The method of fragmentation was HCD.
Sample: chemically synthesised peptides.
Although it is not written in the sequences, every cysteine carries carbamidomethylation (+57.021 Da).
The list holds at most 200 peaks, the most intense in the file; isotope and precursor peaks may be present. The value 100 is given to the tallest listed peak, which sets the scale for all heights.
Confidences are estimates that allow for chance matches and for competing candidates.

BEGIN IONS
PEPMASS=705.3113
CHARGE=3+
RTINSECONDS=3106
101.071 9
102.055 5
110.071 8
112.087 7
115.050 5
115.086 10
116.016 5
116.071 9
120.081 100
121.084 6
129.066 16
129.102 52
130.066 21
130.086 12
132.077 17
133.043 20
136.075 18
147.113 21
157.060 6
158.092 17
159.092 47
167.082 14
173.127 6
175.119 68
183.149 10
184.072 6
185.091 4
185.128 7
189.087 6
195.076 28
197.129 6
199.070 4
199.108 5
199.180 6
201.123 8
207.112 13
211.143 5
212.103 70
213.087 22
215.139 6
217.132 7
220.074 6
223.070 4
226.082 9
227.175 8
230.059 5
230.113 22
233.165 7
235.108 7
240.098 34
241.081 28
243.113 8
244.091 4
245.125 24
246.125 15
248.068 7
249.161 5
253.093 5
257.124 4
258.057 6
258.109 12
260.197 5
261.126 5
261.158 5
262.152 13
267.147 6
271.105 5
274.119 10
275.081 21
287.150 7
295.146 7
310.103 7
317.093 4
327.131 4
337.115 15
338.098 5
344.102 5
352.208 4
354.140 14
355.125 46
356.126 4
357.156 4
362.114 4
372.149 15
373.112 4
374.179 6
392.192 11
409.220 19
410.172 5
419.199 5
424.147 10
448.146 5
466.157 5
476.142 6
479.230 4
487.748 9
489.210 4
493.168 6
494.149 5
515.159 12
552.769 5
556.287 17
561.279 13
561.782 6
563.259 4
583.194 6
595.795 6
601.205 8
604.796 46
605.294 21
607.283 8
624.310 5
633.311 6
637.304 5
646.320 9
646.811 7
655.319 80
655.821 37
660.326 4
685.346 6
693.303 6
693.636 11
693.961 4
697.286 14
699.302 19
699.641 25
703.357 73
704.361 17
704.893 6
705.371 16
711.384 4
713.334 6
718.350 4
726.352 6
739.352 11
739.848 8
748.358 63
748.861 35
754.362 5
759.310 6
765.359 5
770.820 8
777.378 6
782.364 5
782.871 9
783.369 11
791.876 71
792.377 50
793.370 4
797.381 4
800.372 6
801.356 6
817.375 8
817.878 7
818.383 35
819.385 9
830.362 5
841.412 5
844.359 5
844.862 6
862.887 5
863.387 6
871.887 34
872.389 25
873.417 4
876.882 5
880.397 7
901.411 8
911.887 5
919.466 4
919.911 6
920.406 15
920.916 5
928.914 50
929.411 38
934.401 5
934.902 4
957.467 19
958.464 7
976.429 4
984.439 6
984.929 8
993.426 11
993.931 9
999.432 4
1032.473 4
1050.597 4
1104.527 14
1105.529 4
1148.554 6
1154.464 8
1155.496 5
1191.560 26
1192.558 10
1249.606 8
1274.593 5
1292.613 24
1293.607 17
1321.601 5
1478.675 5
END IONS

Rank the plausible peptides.
QENCSWTSFRDFFFSR
Conf.: near certain, 99%

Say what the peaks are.
175.12 -> y1, 262.15 -> y2, 409.22 -> y3, 556.29 -> y4, 703.36 -> y5, 818.38 -> y6, 487.75 -> y7 2+, 561.28 -> y8 2+, 604.80 -> y9 2+, 655.32 -> y10 2+, 748.36 -> y11 2+, 791.88 -> y12 2+, 871.89 -> y13 2+, 928.91 -> y14 2+, 993.43 -> y15 2+, 258.11 -> b2, 372.15 -> b3, 158.09 -> y1-NH3, 245.13 -> y2-NH3, 392.19 -> y3-NH3, 685.35 -> y5-H2O, 800.37 -> y6-H2O, 801.36 -> y6-NH3, 957.47 -> y7-NH3, 479.23 -> y7-NH3 2+, 1104.53 -> y8-NH3, 552.77 -> y8-NH3 2+, 1191.56 -> y9-NH3, 595.80 -> y9-H2O 2+, 1292.61 -> y10-NH3, 646.32 -> y10-H2O 2+, 646.81 -> y10-NH3 2+, 1478.68 -> y11-NH3, 739.35 -> y11-H2O 2+, 782.87 -> y12-H2O 2+, 783.37 -> y12-NH3 2+, 862.89 -> y13-H2O 2+, 863.39 -> y13-NH3 2+, 919.91 -> y14-H2O 2+, 920.41 -> y14-NH3 2+, 984.44 -> y15-H2O 2+, 984.93 -> y15-NH3 2+, 240.10 -> b2-H2O, 241.08 -> b2-NH3, 354.14 -> b3-H2O, 355.13 -> b3-NH3, 515.16 -> b4-NH3, 601.21 -> b5-H2O, 697.29 -> b11-H2O 2+, 770.82 -> b12-H2O 2+, 844.36 -> b13-H2O 2+, 101.07 -> a1, 230.11 -> a2, 699.30 -> precursor-H2O 3+, 189.09 -> int. TS, 207.11 -> int. SF-CO, 220.07 -> int. CS-CO, 226.08 -> int. EN-H2O, 230.06 -> int. CS-H2O, 235.11 -> int. SF, 244.09 -> int. EN, 246.13 -> int. SW-CO, 248.07 -> int. CS, 267.15 -> int. FF-CO, 274.12 -> int. SW, 275.08 -> int. NC, 295.15 -> int. FF, 344.10 -> int. NCS-H2O, 362.11 -> int. NCS, 410.17 -> int. DFF, 102.06 -> imm(E), 112.09 -> imm(R-NH3), 120.08 -> imm(F), 133.04 -> imm(C(cam)), 159.09 -> imm(W), 121.08 -> imm(F) isotope, 356.13 -> b3-NH3 isotope, 561.78 -> y8 2+ isotope, 605.29 -> y9 2+ isotope, 655.82 -> y10 2+ isotope, 699.64 -> precursor-H2O 3+ isotope, 704.36 -> y5 isotope, 705.37 -> y5 2nd isotope, 739.85 -> y11-H2O 2+ isotope, 748.86 -> y11 2+ isotope, 792.38 -> y12 2+ isotope, 819.39 -> y6 isotope, 844.86 -> b13-H2O 2+ isotope, 872.39 -> y13 2+ isotope, 929.41 -> y14 2+ isotope, 958.46 -> y7-NH3 isotope, 993.93 -> y15 2+ isotope, 1105.53 -> y8-NH3 isotope, 1192.56 -> y9-NH3 isotope, 1293.61 -> y10-NH3 isotope

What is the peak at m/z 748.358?
The ion y11 2+ accounts for m/z 748.358: the last 11 residues (WTSFRDFFFSR), charge 2+.

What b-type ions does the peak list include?
b2 and b3.

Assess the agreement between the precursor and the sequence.
With a calculated m/z of 705.3110, the error comes to +0.4 ppm.

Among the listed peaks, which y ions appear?
y1, y2, y3, y4, y5, y6, y7, y8, y9, y10, y11, y12, y13, y14 and y15.